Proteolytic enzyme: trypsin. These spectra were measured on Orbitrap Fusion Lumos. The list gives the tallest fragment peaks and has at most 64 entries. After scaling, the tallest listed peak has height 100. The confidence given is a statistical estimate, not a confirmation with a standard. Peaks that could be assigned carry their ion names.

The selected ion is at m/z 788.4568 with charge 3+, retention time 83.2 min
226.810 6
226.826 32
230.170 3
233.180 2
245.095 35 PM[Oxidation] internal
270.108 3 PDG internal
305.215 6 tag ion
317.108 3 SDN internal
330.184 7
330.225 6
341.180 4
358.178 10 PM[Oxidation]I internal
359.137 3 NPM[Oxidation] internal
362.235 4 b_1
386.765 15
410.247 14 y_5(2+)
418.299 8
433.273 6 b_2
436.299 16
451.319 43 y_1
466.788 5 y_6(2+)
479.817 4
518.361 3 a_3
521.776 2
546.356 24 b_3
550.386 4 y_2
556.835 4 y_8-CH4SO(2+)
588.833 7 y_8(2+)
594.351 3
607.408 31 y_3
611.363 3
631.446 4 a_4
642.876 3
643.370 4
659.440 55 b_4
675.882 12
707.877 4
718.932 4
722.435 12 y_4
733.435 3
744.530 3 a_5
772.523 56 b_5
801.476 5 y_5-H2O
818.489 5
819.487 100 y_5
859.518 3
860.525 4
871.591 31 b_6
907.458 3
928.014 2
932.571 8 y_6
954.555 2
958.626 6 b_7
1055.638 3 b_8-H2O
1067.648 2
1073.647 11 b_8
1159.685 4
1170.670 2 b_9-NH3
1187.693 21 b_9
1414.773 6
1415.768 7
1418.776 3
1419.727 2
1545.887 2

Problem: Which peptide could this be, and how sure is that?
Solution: [TMTpro]-GALLLVSDNPM[Oxidation]IPDGVK[TMTpro] [99%]

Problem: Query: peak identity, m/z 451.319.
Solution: The m/z 451.319 peak is y_1, meaning the last residue (K), charge 1+.

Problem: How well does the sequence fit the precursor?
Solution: The calculated value is m/z 788.4548, and the resulting error is +2.5 ppm.

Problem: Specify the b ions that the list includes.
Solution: b1, b2, b3, b4, b5, b6, b7, b8 and b9.

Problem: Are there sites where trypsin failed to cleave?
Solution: Zero missed sites.